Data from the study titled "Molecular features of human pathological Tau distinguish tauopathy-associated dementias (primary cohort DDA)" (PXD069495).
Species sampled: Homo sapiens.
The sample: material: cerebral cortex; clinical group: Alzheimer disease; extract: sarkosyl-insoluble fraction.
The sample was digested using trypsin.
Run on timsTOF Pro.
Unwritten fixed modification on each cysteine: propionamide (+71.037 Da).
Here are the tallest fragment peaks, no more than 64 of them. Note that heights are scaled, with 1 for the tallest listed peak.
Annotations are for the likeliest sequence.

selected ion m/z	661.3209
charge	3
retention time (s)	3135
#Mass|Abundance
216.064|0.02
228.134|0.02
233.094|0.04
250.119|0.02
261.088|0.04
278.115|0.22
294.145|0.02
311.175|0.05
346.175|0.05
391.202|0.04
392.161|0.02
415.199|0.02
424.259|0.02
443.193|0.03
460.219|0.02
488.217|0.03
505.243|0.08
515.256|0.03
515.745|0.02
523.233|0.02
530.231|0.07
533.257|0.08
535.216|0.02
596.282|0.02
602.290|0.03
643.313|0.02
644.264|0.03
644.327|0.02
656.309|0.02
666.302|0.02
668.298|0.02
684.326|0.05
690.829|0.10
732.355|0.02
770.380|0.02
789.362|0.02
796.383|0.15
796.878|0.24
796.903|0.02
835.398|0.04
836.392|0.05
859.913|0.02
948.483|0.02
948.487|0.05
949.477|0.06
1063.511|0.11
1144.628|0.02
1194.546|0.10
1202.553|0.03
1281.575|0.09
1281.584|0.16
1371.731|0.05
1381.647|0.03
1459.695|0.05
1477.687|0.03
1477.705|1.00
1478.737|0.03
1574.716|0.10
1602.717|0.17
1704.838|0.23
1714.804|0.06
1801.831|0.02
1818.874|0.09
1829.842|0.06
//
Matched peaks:
y(4)	533.26
y(6) +CK	835.40
y(7) +I	948.48
y(8) +D	1063.51
y(9) +M	1194.55
y(10) +S	1281.58
y(11)++ +V	690.83
y(12) +P	1477.71
y(13)++ +N	796.38
y(14) +I	1704.84
y(15) +N	1818.87
b(2) +YN	278.12
b(3) +I	391.20
b(4) +N	505.24
b(5) +P	602.29
y(5)-NH3	644.33
y(12)-H2O	1459.70
y(13)-NH3	1574.72
y(15)-NH3	1801.83
b(2)-NH3	261.09
b(4)-NH3	488.22
b(7)-H2O	770.38
a(2)	250.12
NI internal	228.13
PVSM internal	415.20
INPV internal	424.26
PVSMD internal	530.23
PVSMDI internal	643.31
y(13)++ isotope	796.88
What it could be:
* YNINPVSMDICKQEEK [high, 99%]
PTMs: only the fixed ones; Elemental formula: C84H136N22O29S2; Precursor mass error: +6.2 ppm; Matched intensity: 71%; Bond coverage: 11 of 15; Protein: Alpha-aminoadipic semialdehyde synthase, mitochondrial (AASS, Q9UDR5); Protein positions: 524-539; Organism: Homo sapiens; Order not fixed by the main ion series: C11-K12, Q13-K16